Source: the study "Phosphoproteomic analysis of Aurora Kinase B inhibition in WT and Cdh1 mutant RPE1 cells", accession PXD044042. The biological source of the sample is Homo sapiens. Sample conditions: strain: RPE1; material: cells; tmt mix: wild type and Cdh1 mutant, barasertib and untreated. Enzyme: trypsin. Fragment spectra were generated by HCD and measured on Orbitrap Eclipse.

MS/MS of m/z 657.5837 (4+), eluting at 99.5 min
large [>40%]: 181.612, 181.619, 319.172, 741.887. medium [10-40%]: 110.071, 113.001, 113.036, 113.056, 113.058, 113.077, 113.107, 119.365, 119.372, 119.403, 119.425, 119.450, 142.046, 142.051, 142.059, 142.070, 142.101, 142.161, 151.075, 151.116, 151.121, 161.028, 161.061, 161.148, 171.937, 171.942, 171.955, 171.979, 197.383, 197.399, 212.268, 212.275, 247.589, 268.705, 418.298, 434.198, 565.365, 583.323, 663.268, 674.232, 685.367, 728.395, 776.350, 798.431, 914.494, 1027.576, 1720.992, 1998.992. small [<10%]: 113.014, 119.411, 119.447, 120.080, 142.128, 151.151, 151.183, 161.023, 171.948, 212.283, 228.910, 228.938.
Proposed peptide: (+304.21)-IFFSDIHFGNIQQINDDGSR (prob. 99%)
Mods: a TMTpro tag on the N-terminus
Calculated mass: 2626.3101 Da
Precursor mass error: -1.7 ppm
Matched intensity: 27%
Bonds covered: 10 of 19
Organism: Homo sapiens
Fragment assignments: 110.071 -> imm(H), 120.080 -> imm(F), 319.172 -> y3, 418.298 -> b1, 434.198 -> y4, 565.365 -> b2, 663.268 -> y6, 741.887 -> b10++, 776.350 -> y7, 798.431 -> b11++, 914.494 -> b5, 1027.576 -> b6